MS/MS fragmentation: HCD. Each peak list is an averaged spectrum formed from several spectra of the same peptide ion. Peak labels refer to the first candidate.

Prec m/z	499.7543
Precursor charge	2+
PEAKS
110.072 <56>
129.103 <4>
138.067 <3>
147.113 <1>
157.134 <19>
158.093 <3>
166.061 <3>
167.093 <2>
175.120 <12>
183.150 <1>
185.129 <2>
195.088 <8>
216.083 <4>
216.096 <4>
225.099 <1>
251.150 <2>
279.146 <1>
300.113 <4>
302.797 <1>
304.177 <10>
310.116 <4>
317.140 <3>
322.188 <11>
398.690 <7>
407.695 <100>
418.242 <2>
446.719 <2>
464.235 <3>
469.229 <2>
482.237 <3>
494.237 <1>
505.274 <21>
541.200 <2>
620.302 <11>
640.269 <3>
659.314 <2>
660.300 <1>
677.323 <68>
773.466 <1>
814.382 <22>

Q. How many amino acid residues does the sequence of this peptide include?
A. Number of residues: 10.

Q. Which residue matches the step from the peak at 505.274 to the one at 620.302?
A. The separation is 115.028, consistent with aspartate (D) at residue mass 115.027.

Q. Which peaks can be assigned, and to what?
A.
- 175.120: y_1+
- 418.242: y_4+
- 505.274: y_5+
- 620.302: y_6+
- 677.323: y_7+
- 814.382: y_8+
- 407.695: y_8++
- 464.235: y_9++
- 185.129: b_2+
- 322.188: b_3+
- 494.237: b_5+
- 158.093: y_1-NH3+
- 659.314: y_7-H2O+
- 660.300: y_7-NH3+
- 398.690: y_8-H2O++
- 304.177: b_3-H2O+
- 157.134: a_2+
- 167.093: int(HG-CO)
- 195.088: int(HG)
- 251.150: int(IH)
- 310.116: int(HGD)
- 110.072: imm H

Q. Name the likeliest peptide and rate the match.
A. AIHGDSSGVR
Confidence: confident

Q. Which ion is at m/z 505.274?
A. m/z 505.274 is identified as y_5+, representing the last 5 residues (SSGVR), charge 1+.

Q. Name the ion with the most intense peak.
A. m/z 407.695: y_8++, the last 8 residues (HGDSSGVR), charge 2+.

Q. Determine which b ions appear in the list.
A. b2, b3 and b5.

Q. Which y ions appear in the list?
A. y1, y4, y5, y6, y7, y8 and y9.